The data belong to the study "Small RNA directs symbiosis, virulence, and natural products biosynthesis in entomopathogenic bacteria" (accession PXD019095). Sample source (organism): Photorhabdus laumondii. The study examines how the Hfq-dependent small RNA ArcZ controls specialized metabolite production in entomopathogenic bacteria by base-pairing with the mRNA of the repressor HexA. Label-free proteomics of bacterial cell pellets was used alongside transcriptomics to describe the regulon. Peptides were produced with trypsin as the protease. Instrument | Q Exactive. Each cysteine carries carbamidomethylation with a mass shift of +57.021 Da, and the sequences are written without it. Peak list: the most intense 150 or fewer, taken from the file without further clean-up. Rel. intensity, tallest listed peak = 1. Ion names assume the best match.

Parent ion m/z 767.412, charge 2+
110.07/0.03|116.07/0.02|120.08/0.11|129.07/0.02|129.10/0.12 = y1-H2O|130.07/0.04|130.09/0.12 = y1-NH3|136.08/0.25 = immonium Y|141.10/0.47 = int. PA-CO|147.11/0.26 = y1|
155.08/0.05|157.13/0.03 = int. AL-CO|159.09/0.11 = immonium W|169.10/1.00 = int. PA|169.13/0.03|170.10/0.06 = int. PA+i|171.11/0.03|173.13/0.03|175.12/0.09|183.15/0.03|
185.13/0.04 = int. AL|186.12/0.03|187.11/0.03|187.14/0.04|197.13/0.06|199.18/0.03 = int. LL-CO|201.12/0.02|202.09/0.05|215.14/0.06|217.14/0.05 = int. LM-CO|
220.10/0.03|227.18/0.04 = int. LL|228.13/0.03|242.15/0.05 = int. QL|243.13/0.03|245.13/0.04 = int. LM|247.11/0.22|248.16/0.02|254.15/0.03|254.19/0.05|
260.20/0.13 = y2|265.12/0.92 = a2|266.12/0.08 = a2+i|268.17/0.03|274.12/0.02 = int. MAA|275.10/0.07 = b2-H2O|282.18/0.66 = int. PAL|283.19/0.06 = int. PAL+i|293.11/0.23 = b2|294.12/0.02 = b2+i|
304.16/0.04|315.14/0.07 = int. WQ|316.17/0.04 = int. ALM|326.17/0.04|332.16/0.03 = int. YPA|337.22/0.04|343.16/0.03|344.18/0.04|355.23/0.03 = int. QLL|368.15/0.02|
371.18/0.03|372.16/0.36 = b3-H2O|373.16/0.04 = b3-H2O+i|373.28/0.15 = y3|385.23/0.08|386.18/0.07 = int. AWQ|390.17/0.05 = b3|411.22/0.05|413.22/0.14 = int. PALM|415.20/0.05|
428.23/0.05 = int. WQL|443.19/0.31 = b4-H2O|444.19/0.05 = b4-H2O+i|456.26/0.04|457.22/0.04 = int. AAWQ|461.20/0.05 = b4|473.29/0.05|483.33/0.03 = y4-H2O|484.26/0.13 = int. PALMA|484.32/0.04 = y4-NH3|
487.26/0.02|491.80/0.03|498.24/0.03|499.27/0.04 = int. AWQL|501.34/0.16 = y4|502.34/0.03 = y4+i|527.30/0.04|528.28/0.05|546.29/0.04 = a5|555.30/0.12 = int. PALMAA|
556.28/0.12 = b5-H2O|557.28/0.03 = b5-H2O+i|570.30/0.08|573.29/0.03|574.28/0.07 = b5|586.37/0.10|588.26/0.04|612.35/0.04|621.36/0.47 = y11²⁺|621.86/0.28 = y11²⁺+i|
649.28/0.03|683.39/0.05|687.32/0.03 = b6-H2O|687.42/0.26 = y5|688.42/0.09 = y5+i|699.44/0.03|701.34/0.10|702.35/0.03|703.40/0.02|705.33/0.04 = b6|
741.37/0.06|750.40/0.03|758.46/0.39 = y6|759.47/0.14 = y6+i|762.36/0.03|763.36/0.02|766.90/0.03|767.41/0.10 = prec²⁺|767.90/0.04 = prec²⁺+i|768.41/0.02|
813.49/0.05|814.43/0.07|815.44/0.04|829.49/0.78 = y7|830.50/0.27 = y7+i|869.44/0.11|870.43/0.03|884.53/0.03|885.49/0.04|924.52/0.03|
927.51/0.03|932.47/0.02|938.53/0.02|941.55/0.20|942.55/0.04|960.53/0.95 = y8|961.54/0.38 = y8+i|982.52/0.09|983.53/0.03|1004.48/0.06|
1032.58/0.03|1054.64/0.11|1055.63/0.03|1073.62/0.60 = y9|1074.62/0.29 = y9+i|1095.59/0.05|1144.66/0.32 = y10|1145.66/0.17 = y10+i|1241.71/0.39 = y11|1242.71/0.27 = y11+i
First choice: EYPALMAAWQLLK, 0.99
Chemical formula: C73H112N16O18S
Calculated monoisotopic mass: 1532.8061 Da
Matched intensity: 78%
Backbone bonds with an ion: 11 of 12
Source protein: Endonuclease V (nfi, Q7N959)
Precursor neutral mass: 1532.809 Da